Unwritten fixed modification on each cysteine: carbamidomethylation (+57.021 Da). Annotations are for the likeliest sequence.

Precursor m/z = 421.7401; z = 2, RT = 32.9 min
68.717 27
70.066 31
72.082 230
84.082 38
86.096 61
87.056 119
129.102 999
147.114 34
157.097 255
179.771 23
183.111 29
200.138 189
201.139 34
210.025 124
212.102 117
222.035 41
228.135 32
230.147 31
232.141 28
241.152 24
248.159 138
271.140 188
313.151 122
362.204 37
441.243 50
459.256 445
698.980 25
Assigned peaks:
* 147.114 = y1
* 248.159 = y2
* 362.204 = y3
* 459.256 = y4
* 157.097 = b2
* 271.140 = b3
* 230.147 = y2-H2O
* 441.243 = y4-H2O
* 129.102 = a2
* 200.138 = int. NI-CO
* 212.102 = int. PN
* 228.135 = int. NI
* 313.151 = int. PNT
* 70.066 = immonium P
* 72.082 = immonium V
* 84.082 = immonium K-NH3
* 86.096 = immonium L/I
* 87.056 = immonium N
* 201.139 = int. NI-CO M+1
Rank 1: GVNIPNTK, very high, 99%
PTMs: none
Molecular formula: C36H63N11O12
Observed mass: 841.466 Da
Order not fixed by the main ion series: G1-V2

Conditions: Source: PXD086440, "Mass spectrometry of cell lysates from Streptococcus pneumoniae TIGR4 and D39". The study covers Streptococcus pneumoniae TIGR4 and Streptococcus pneumoniae D39. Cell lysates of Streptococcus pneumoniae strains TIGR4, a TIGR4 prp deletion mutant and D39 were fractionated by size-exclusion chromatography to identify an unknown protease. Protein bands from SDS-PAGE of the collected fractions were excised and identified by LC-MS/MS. The sample: strain: TIGR4; genotype: wild type; material: cell lysate; extract: size-exclusion fractions 4-5, >10 kDa, SDS-PAGE band. The sample was digested using trypsin. Measured on Q Exactive HF.